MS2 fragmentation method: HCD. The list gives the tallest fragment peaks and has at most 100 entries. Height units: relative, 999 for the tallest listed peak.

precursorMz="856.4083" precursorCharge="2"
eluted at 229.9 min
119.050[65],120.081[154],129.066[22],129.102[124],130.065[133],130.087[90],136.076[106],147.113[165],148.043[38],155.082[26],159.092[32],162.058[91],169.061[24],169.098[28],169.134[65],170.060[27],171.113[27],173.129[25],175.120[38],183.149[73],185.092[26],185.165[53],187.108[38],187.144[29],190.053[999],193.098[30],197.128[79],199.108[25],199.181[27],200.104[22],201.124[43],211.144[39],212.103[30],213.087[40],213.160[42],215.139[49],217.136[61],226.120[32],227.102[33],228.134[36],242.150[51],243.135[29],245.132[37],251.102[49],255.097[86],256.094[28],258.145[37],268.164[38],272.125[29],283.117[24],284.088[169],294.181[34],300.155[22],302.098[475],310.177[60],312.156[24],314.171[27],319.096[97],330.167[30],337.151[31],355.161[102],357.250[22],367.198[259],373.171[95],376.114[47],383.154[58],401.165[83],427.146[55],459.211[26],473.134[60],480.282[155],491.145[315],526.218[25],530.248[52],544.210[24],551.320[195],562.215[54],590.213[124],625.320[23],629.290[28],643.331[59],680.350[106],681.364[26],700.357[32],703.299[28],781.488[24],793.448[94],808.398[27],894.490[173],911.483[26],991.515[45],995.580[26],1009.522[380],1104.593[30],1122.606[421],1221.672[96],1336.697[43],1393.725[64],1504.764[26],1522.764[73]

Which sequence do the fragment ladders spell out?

The neutral mass of the precursor (m/z 856.4083, 2+) is 1710.802 Da.

Beginning at water plus a proton (19.018), read the y ions from the C-terminus:
y1 147.113: +128.095 = K
y2 310.177: +163.064 = Y
y3 367.198: +57.021 = G
y4 480.282: +113.084 = L/I
y5 551.320: +71.038 = A
y7 793.448: +242.128 = a gap consistent with E + L/I, or K + N
y8 894.490: +101.042 = T
y9 1009.522: +115.032 = D
y10 1122.606: +113.084 = L/I
y11 1221.672: +99.066 = V
y12 1336.697: +115.025 = D
y13 1393.725: +57.028 = G
y14 1522.764: +129.039 = E
Interval from the last y ion to the full peptide (MH+): 189.05 = M(+15.99) with the terminal +42.01

Reading the b ions from the N-terminus, with a proton (1.007) as the start:
b1 190.053: +189.046 = M(+15.99) with the terminal +42.01
b2 319.096: +129.043 = E
b3 376.114: +57.018 = G
b4 491.145: +115.031 = D
b5 590.213: +99.068 = V
b6 703.299: +113.086 = L/I

From these steps alone: [+42.0106]-M[+15.9949]EGDVLDT[242.128 Da]ALGYK. Any L could be I.

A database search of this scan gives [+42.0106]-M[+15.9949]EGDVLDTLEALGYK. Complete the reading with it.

242.128: LE, 242.127 by calculation
Calculated mass 1710.802 Da; observed 1710.802 Da.

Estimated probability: 0.99
Peaks accounted for: y1+ 147.113 | y2+ 310.177 | y3+ 367.198 | y4+ 480.282 | y5+ 551.320 | y7+ 793.448 | y8+ 894.490 | y9+ 1009.522 | y10+ 1122.606 | y11+ 1221.672 | y12+ 1336.697 | y13+ 1393.725 | y14+ 1522.764 | b1+ 190.053 | b2+ 319.096 | b3+ 376.114 | b4+ 491.145 | b5+ 590.213 | b6+ 703.299 | y1-H2O+ 129.102 | y1-NH3+ 130.087 | y9-H2O+ 991.515 | y10-H2O+ 1104.593 | y14-H2O+ 1504.764 | b2-CH4SO+ 255.097 | b4-CH4SO+ 427.146 | b4-H2O+ 473.134 | b5-CH4SO+ 526.218 | a1+ 162.058 | a5+ 562.215 | LG internal 171.113 | VL-CO internal 185.165 | TL-CO internal 187.144 | TL-H2O internal 197.128 | VL internal 213.160 | TL internal 215.139 | ALG internal 242.150 | LE internal 243.135 | GDV internal 272.125 | EGD-H2O internal 284.088 | EGD internal 302.098 | LDT-H2O internal 312.156 | LEA internal 314.171 | LDT internal 330.167 | EGDV internal 401.165 | DTLE internal 459.211 | immonium Y 136.076